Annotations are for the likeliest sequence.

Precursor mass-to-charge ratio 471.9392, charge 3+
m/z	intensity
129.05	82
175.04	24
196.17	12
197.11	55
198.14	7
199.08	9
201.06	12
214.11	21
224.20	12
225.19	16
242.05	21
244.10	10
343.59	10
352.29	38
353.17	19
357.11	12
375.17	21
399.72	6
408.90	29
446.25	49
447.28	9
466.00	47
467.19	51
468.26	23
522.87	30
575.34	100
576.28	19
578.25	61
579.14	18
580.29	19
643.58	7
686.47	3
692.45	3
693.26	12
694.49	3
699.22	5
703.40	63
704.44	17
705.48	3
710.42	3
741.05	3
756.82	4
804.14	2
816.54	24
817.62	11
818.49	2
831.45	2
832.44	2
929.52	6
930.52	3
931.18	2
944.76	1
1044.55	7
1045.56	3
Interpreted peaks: 175.04 -> y_1, 214.11 -> a_2, 225.19 -> b_2-NH3, 242.05 -> b_2, 352.29 -> y_6++, 357.11 -> y_3-H2O, 375.17 -> y_3, 399.72 -> y_7-H2O++, 408.90 -> y_7++, 446.25 -> y_4, 447.28 -> y_4 isotope, 466.00 -> precursor-H2O+++, 467.19 -> b_4-H2O, 522.87 -> y_9++, 575.34 -> y_5, 576.28 -> y_5 isotope, 580.29 -> b_5-H2O, 643.58 -> y_11++, 703.40 -> y_6, 704.44 -> y_6 isotope, 816.54 -> y_7, 817.62 -> y_7 isotope, 929.52 -> y_8, 930.52 -> y_8 isotope, 1044.55 -> y_9, 1045.56 -> y_9 isotope
Matches:
#1 QLQDILKEASLR | 0.99
Modified residues: none; Formula: C61H108N18O20; Calculated monoisotopic mass: 1412.7987 Da; Precursor mass error: -2.1 ppm; Bonds covered: 10 of 11; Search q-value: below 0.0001; From protein: Protein rogdi homolog (Rogdi, Q3TDK6); Position in protein: 33-44; Organism: Mus musculus; Precursor neutral mass: 1412.796 Da; Order taken from the database: S10-L11

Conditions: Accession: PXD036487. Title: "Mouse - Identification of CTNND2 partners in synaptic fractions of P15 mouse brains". Sample: Mus musculus. Recorded for this sample: strain: Swiss; material: brain synaptic membrane fraction; time: postnatal day 15. The digestion used trypsin. Data were collected with HCD fragmentation on Orbitrap Fusion. Fragment masses are of low resolution, good to about 0.5 m/z.